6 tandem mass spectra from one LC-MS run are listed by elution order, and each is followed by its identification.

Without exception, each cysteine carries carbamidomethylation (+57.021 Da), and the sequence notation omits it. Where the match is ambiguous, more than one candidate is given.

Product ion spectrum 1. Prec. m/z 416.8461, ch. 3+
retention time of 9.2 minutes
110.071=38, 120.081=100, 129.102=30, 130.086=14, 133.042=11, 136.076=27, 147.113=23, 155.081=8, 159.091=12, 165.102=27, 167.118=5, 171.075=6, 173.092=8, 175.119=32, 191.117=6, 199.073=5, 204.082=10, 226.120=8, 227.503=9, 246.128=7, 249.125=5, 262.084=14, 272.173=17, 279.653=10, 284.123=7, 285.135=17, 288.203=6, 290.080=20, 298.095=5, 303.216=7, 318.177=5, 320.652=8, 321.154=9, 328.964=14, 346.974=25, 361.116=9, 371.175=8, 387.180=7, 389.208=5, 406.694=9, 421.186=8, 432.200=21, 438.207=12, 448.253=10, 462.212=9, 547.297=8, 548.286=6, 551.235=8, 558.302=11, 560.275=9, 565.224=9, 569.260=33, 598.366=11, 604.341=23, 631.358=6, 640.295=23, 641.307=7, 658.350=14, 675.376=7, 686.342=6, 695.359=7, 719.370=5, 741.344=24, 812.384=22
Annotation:
y_1 175.119
y_2 272.173
y_3 432.200
y_4 569.260
y_4 2+ 285.135
y_5 640.295
y_5 2+ 320.652
y_6 741.344
y_6 2+ 371.175
y_7 812.384
y_7 2+ 406.694
y_9 2+ 551.235
y_8-H2O 2+ 462.212
internal-AT-H2O 155.081
internal-AT 173.092
internal-CE-CO 262.084
internal-CE 290.080
internal-HC 298.095
internal-CEA 361.116
immonium H 110.071
immonium F 120.081
immonium C(cam) 133.042
Top hit: FCEATAHCPR
Probability: 99%
Modified residues: only the fixed ones; Calculated mass: 1247.5176 Da; Error: -0.9 ppm; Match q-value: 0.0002; Neutral mass: 1247.516 Da

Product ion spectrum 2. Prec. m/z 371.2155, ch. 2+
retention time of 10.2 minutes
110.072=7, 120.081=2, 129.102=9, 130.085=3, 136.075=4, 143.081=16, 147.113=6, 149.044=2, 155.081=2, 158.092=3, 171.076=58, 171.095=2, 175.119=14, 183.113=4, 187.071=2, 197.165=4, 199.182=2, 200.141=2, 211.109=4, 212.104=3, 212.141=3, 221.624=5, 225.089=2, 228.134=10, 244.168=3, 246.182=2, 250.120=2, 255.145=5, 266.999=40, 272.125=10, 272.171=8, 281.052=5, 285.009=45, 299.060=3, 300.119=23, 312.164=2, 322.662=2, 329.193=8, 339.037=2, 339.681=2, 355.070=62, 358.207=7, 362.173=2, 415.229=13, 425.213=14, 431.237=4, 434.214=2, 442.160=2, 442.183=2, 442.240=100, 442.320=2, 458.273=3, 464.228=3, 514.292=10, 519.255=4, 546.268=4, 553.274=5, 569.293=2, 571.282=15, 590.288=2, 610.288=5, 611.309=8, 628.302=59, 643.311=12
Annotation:
y_1 147.113
y_3 358.207
y_4 415.229
y_5 514.292
b_2 228.134
y_1-H2O 129.102
y_1-NH3 130.085
y_6-NH3 611.309
b_2-NH3 211.109
a_2 200.141
Top hit: LNVGPNK
Probability: 90%
Modified residues: none; Calculated mass: 740.4181 Da; Error: -2.2 ppm; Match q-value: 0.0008; Neutral mass: 740.416 Da

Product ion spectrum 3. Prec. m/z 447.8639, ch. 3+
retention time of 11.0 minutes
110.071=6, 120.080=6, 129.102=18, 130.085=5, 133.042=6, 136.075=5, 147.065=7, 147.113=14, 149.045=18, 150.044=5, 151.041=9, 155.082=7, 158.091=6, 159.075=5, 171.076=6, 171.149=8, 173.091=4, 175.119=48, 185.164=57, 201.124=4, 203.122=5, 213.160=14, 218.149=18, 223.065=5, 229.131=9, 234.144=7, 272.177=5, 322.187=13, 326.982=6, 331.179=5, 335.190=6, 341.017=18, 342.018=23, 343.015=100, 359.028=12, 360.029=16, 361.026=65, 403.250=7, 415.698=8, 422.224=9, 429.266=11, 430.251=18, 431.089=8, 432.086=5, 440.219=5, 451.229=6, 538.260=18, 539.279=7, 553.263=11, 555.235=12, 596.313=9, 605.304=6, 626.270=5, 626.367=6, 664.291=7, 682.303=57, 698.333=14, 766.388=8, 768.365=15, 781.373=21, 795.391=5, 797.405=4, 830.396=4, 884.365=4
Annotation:
y_1 175.119
y_2 322.187
y_3 451.229
y_4 538.260
y_1-NH3 158.091
b_5-H2O 555.235
a_2 173.091
immonium F 120.080
immonium C(cam) 133.042
Top hit: EAEKDACSEFR
Probability: 90%
Modified residues: only the fixed ones; Calculated mass: 1340.5667 Da; Error: +2.4 ppm; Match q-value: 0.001; Neutral mass: 1340.570 Da
Likely interfering peptide: IVEMSTSK, charge 2, m/z 447.73; its peaks: y_1 147.113, b_2 213.160, y_2 234.144, y_3 335.190, y_4 422.224, y_5 553.263, y_6 682.303, y_7 781.373

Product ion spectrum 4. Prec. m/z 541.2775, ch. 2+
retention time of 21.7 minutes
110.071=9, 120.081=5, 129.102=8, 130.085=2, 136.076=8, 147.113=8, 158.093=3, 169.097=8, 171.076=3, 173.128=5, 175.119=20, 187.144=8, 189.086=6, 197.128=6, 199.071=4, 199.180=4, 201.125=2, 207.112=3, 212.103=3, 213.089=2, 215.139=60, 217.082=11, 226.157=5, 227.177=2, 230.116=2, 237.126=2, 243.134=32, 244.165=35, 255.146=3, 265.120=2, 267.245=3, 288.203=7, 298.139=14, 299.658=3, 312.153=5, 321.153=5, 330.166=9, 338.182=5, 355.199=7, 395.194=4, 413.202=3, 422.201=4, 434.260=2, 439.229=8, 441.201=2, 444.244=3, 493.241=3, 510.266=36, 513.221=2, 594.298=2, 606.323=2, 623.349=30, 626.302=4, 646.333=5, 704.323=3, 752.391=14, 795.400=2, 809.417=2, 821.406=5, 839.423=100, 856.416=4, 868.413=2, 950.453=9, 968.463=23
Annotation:
y_1 175.119
y_2 338.182
y_3 439.229
y_4 510.266
y_5 623.349
y_6 752.391
y_7 839.423
y_8 968.463
b_2 243.134
b_3 330.166
y_1-NH3 158.093
y_2-NH3 321.153
y_3-NH3 422.201
y_4-NH3 493.241
y_5-NH3 606.323
y_7-H2O 821.406
y_8-H2O 950.453
b_3-H2O 312.153
b_4-H2O 441.201
a_2 215.139
internal-ES-CO 189.086
internal-ES-H2O 199.071
internal-ES 217.082
internal-TY 265.120
immonium Y 136.076
Top hit: LESEIATYR
Probability: 99%
Modified residues: none; Calculated mass: 1080.5451 Da; Error: -4.3 ppm; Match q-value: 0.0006; Neutral mass: 1080.540 Da

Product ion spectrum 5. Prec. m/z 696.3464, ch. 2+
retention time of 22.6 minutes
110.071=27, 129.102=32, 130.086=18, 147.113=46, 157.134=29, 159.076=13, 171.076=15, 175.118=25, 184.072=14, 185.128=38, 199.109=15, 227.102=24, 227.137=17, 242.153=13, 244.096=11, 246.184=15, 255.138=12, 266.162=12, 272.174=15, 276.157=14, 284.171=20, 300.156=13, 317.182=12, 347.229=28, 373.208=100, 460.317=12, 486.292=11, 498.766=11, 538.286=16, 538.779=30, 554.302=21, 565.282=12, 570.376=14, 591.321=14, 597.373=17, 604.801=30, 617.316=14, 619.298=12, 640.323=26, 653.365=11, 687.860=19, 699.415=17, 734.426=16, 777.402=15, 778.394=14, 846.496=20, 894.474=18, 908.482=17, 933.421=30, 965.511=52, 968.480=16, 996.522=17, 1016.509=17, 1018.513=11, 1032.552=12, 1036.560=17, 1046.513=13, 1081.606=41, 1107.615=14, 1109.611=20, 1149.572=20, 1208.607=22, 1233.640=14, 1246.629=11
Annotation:
y_1 175.118
y_2 272.174
y_5 570.376
y_6 699.415
y_7 846.496
y_9 1032.552
y_12 1233.640
y_12 2+ 617.316
b_2 159.076
Top hit: SAGGSDAFEGLKPR
Probability: 90%
Modified residues: none; Calculated mass: 1390.6841 Da; Error: -4.2 ppm; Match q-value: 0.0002; Neutral mass: 1390.678 Da

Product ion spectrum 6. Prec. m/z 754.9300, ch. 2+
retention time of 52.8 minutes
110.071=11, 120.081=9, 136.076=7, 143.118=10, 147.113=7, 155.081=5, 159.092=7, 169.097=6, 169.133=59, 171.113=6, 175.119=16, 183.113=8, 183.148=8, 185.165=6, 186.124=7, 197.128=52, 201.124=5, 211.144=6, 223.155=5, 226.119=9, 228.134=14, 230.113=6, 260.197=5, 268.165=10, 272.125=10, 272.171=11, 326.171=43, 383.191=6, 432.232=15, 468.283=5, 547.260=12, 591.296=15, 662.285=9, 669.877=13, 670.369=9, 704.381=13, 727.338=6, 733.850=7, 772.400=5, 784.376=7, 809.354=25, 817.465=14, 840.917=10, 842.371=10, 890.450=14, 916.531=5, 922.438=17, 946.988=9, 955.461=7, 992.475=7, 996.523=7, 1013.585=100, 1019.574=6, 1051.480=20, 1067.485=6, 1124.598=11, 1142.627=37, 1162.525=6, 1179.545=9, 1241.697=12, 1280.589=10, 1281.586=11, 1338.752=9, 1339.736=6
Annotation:
y_1 147.113
y_2 260.197
y_5 591.296
y_6 704.381
y_7 817.465
y_8 916.531
y_9 1013.585
y_10 1142.627
y_11 1241.697
y_12 1338.752
y_12 2+ 669.877
b_2 171.113
b_3 268.165
a_2 143.118
internal-PVE 326.171
Top hit: GLPVEPVLLSDELK
Probability: 99%
Modified residues: none; Calculated mass: 1507.8498 Da; Error: -2.9 ppm; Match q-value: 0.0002; Neutral mass: 1507.845 Da
Likely interfering peptide: LNTQEIFDDWAR, charge 2, m/z 754.36; its peaks: y_1 175.119, b_2 228.134, y_3 432.232, y_4 547.260, y_5 662.285, y_6 809.354, y_7 922.438, y_8 1051.480, y_9 1179.545, y_10 1280.589

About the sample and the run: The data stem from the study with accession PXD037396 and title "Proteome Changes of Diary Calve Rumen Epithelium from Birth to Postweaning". In terms of species, the sample is from Bos taurus. Recorded for this sample: strain: Holstein; material: rumen epithelium. Proteolysis: trypsin. Fragmentation by HCD; spectra measured on Q Exactive HF.